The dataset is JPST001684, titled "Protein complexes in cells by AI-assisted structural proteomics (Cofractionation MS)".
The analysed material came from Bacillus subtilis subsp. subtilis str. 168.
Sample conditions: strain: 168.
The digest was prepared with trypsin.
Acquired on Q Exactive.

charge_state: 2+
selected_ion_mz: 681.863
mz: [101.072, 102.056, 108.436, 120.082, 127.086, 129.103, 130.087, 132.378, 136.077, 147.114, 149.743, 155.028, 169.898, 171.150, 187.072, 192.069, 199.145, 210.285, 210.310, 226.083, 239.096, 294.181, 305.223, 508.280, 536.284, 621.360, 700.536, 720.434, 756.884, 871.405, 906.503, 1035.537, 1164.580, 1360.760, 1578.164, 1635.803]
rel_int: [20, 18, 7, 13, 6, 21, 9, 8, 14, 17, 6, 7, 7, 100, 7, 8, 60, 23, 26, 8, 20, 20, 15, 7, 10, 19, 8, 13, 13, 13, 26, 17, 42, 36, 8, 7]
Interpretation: VVEEGEVLDVFK
Confidence: 99%
PTMs: none
Theoretical neutral mass: 1361.7078 Da
Bonds covered: 8 of 11
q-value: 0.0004
Protein match: Methionine import ATP-binding protein MetN (metN, O32169)
Protein positions: 219-230
Neutral mass: 1361.711 Da
Residues the ladder does not order: G5-E6, D9-V10
Peaks accounted for:
ion	m/z
y1+	147.114
y2+	294.181
y4+	508.280
y5+	621.360
y6+	720.434
y8+	906.503
y9+	1035.537
y10+	1164.580
b2+	199.145
y1-H2O+	129.103
y1-NH3+	130.087
a2+	171.150
internal EG	187.072
imm. E	102.056
imm. F	120.082